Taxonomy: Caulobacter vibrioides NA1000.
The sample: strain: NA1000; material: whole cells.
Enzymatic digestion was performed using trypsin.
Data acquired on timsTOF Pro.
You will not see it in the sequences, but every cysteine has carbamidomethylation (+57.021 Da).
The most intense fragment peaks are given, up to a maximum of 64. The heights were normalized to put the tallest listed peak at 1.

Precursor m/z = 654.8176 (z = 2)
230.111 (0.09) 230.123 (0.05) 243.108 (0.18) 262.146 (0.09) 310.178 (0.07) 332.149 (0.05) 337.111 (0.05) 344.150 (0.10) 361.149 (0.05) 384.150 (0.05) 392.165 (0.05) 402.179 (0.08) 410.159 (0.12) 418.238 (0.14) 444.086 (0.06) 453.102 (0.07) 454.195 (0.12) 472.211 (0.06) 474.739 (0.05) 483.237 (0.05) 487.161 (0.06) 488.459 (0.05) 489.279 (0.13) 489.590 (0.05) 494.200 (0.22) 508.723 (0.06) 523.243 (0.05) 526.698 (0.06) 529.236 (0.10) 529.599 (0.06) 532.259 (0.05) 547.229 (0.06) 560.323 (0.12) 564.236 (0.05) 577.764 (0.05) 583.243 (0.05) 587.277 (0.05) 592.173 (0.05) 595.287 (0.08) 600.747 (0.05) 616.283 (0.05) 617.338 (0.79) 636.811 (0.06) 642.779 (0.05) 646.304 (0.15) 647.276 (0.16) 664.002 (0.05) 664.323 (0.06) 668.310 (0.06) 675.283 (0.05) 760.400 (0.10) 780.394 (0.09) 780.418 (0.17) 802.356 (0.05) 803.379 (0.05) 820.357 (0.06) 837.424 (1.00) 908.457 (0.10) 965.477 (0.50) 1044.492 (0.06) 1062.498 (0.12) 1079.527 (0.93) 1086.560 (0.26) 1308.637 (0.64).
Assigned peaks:
b2: 230.111
internal QN: 243.108
y2: 262.146
b3: 344.150
b4-NH3: 384.150
y4: 418.238
b5: 472.211
y11-NH3^2: 474.739
y11^2: 483.237
y5: 489.279
b6: 529.236
y6: 560.323
y13-H2O^2: 595.287
y7: 617.338
precursor-NH3^2: 646.304
b7-NH3: 675.283
y8: 780.394
b9-H2O: 802.356
b9: 820.357
y9: 837.424
y10: 908.457
y11: 965.477
y12-NH3: 1062.498
y12: 1079.527
Assignment: TQNGAGYGAAGVSR (confidence 99%)
Modified residues: none
Elemental formula: C53H85N19O20
Calculated mass: 1307.6218 Da
Mass error: -0.9 ppm
Share of listed intensity explained: 59%
Cleavages seen: 10 of 13
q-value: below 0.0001
Protein match: Carboxypeptidase Q (CCNA_02627, A0A0H3CB13)
Protein positions: 160-173
Stretches of unproven order: T1-Q2, G11-V12, S13-R14